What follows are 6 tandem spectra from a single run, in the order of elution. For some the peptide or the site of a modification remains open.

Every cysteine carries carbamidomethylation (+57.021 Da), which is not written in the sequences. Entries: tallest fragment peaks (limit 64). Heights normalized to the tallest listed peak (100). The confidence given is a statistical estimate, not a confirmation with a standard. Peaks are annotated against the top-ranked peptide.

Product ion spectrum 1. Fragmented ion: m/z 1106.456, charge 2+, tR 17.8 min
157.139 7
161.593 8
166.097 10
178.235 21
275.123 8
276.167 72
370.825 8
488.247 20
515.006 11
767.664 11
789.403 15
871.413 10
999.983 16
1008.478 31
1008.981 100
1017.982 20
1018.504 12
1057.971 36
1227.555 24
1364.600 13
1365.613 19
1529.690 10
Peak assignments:
y(2): 276.17
y(4): 488.25
b(7): 789.40
Best candidate: LSQSVHHGASS[+79.9663]EGSLS[+79.9663]PDTR
Estimated confidence: long shot, 20%
Runners-up: LSQSVHHGASSEGS[+79.9663]LS[+79.9663]PDTR - long shot, 15%; LSQSVHHGAS[+79.9663]SEGSLS[+79.9663]PDTR - long shot, 15%

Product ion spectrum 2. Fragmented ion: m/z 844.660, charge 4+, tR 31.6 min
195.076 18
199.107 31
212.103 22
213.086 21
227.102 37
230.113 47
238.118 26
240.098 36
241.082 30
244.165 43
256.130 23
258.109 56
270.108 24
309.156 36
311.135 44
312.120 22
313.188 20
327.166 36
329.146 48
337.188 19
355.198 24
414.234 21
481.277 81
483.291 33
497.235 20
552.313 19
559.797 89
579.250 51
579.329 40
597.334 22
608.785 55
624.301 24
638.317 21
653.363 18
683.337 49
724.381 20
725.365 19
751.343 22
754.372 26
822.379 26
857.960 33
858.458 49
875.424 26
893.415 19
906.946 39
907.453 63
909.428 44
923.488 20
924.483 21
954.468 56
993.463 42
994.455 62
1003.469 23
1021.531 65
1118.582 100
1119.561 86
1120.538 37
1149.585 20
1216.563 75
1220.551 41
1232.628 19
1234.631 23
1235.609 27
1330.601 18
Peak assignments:
y(2): 244.17
y(5): 579.25
y(7): 751.34
y(8): 822.38
y(9): 893.42
y(12): 1216.56
y(12)++: 608.79
y(13): 1330.60
y(18)++: 906.95
b(2): 258.11
b(3): 329.15
y(3)-H3PO4: 313.19
y(5)-H3PO4: 481.28
y(6)-H3PO4: 552.31
y(7)-H3PO4: 653.36
y(10)-H3PO4: 924.48
y(11)-H3PO4: 1021.53
y(12)-H3PO4: 1118.58
y(12)-H3PO4++: 559.80
y(13)-H3PO4: 1232.63
y(18)-H3PO4++: 857.96
b(2)-H2O: 240.10
b(2)-NH3: 241.08
b(3)-H2O: 311.14
b(3)-NH3: 312.12
b(10)-H2O: 993.46
b(10)-NH3: 994.46
b(10)-H2O++: 497.24
b(12)-NH3: 1220.55
b(22)-NH3++: 1120.54
a(2): 230.11
internal PT: 199.11
internal NP: 212.10
internal PD: 213.09
internal PE: 227.10
internal APS-H2O: 238.12
internal APS: 256.13
internal GPD: 270.11
internal NPP: 309.16
internal PTQ: 327.17
internal PGTV: 355.20
internal PSTK: 414.23
internal PGTVK: 483.29
internal PGTVKN: 597.33
y(18)-H3PO4++ isotope: 858.46
y(18)++ isotope: 907.45
Best candidate: QEAPSTKGPDPEPTQPGTVKNPPEAATAPAS[+79.9663]PK
Estimated confidence: very likely, 90%
Molecular formula: C142H228N39O54P | Intensity explained: 76% | Backbone bonds with an ion: 10 of 32

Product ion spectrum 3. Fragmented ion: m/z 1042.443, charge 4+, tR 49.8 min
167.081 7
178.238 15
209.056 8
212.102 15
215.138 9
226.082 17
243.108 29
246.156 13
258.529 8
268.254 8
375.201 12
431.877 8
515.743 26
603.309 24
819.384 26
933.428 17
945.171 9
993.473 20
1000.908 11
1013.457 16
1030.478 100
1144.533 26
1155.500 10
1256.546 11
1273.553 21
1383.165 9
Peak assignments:
y(2): 246.16
y(3): 375.20
y(5): 603.31
y(7): 819.38
y(8): 933.43
y(9): 1030.48
y(9)++: 515.74
y(11): 1273.55
b(2): 243.11
y(9)-NH3: 1013.46
y(11)-NH3: 1256.55
b(2)-NH3: 226.08
internal NP: 212.10
internal TI: 215.14
Best candidate: NQATSASSEKDNDDDQS[+79.9663]DKGTYTIELENPNSEEVEAR
Estimated confidence: long shot, 15%
Runners-up: NQATSAS[+79.9663]SEKDNDDDQSDKGTYTIELENPNSEEVEAR - long shot, 15%; NQATS[+79.9663]ASSEKDNDDDQSDKGTYTIELENPNSEEVEAR - long shot, 15%; NQATSASS[+79.9663]EKDNDDDQSDKGTYTIELENPNSEEVEAR - long shot, 15%

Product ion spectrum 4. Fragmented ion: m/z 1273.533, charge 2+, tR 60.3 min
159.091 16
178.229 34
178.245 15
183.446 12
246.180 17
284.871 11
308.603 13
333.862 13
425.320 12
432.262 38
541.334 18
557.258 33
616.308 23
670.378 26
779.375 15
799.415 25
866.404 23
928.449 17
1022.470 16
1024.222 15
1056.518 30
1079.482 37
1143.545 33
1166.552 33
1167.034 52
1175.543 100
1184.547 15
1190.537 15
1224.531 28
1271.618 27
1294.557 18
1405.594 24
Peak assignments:
y(2): 246.18
y(3): 432.26
b(5): 541.33
b(6): 670.38
b(7): 799.42
b(8): 928.45
b(9): 1056.52
b(10): 1143.55
b(11): 1271.62
y(5)-H3PO4: 616.31
y(6)-H3PO4: 779.38
y(7)-H3PO4: 866.40
p-H3PO4++: 1224.53
imm W: 159.09
Best candidate: KVAELEEEQSQGS[+79.9663]SSYS[+79.9663]DWVK
Estimated confidence: long shot, 35%
Runners-up: KVAELEEEQSQGSS[+79.9663]SYS[+79.9663]DWVK - long shot, 30%; KVAELEEEQSQGSSS[+79.9663]YS[+79.9663]DWVK - long shot, 5%

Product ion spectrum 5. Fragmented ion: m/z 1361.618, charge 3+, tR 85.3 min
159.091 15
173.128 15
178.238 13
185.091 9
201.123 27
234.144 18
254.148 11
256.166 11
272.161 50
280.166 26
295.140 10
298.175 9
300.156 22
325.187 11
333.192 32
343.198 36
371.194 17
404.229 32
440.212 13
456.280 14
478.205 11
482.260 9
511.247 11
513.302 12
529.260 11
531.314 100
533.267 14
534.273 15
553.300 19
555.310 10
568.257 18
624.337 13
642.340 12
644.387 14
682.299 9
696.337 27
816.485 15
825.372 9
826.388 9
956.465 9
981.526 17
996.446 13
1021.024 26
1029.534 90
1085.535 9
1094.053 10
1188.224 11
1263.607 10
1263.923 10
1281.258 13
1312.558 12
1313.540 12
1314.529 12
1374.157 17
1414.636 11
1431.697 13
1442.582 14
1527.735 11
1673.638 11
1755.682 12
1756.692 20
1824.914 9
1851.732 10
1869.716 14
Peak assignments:
y(2): 234.14
y(5): 531.31
y(6): 644.39
y(8): 816.49
y(18)++: 1029.53
y(19)++: 1094.05
y(5)-H2O: 513.30
y(18)-NH3++: 1021.02
y(19)-NH3++: 1085.54
b(4)-H3PO4: 295.14
b(6)-H3PO4: 568.26
b(7)-H3PO4: 682.30
b(10)-H3PO4: 996.45
internal LPS-H2O: 280.17
internal LPS: 298.18
Best candidate: AGS[+79.9663]PLCNSNLQDSEEDVEPPSYHLFREDATLPSLSK
Estimated confidence: likely, 80%
Runners-up: AGSPLCNS[+79.9663]NLQDSEEDVEPPSYHLFREDATLPSLSK - long shot, 5%

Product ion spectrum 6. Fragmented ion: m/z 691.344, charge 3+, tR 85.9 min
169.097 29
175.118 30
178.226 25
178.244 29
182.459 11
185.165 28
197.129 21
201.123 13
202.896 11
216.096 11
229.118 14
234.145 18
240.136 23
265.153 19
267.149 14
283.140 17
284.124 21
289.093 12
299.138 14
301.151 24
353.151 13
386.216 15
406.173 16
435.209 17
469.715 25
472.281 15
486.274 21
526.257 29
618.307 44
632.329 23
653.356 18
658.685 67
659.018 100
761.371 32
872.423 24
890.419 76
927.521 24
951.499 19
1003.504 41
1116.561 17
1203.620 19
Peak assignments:
y(1): 175.12
y(5): 632.33
y(6): 761.37
y(7): 890.42
y(8): 1003.50
y(10): 1203.62
b(6)++: 435.21
b(4)-H3PO4++: 265.15
b(6)-H3PO4++: 386.22
b(7)-H2O++: 469.72
b(8)-H2O++: 526.26
p-H3PO4+++: 658.69
internal SL: 201.12
p-H3PO4+++ isotope: 659.02
Best candidate: RRFS[+79.9663]IESLLEEETQVR
Estimated confidence: very likely, 90%
Molecular formula: C85H143N26O32P | Intensity explained: 49% | Backbone bonds with an ion: 6 of 15

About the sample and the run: The sample comes from Mus musculus. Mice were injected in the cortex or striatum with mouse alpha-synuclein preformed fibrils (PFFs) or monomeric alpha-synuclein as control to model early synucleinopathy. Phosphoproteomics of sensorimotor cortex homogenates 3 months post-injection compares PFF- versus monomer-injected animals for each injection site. Sample conditions: strain: C57; material: sensorimotor cortex homogenate; treatment: alpha-synuclein preformed fibrils; time: 3 months post-injection; extract: phosphopeptide enrichment (PolyMAC). Enzyme used for proteolysis: trypsin. Mass spectrometer Orbitrap Fusion Lumos, fragmentation HCD.